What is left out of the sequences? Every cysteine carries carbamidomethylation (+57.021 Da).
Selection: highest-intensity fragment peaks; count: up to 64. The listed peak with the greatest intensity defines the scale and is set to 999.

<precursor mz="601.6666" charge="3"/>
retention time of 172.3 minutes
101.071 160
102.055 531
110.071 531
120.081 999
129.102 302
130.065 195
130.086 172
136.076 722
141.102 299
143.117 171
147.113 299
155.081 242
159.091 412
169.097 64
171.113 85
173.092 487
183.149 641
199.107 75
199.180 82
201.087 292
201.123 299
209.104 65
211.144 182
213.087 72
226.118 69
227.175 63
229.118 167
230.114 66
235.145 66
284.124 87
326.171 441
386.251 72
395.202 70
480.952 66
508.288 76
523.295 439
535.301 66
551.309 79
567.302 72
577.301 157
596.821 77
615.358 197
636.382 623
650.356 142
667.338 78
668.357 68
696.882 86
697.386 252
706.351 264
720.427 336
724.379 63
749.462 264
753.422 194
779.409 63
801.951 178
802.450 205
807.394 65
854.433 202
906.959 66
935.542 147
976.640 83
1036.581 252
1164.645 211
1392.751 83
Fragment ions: [(147.113, "y(1) +K"), (523.295, "y(4) +GYR"), (636.382, "y(5) +L"), (749.462, "y(6) +I"), (935.542, "y(7) +W"), (1036.581, "y(8) +T"), (1164.645, "y(9) +Q"), (1392.751, "y(11) +DI"), (696.882, "y(11)++"), (753.422, "y(12)++ +I"), (801.951, "y(13)++ +P"), (201.087, "b(2) +AE"), (129.102, "y(1)-H2O"), (130.086, "y(1)-NH3"), (173.092, "a(2)"), (326.171, "PID internal"), (668.357, "PIDIQT internal"), (101.071, "Q immonium"), (102.055, "E immonium"), (136.076, "Y immonium"), (159.091, "W immonium"), (802.450, "y(13)++ 13C")]
Match: AEPIDIQTWILGYRK
Probability correct: 99%
Modified residues: none
Elemental formula: C84H131N21O23
Calculated mass: 1801.9727 Da
Protein's organism: Homo sapiens

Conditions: The sample derives from Homo sapiens. The sample: method: Q Exactive, LC-MS/MS. Proteins were proteolysed with trypsin. Fragmented by HCD.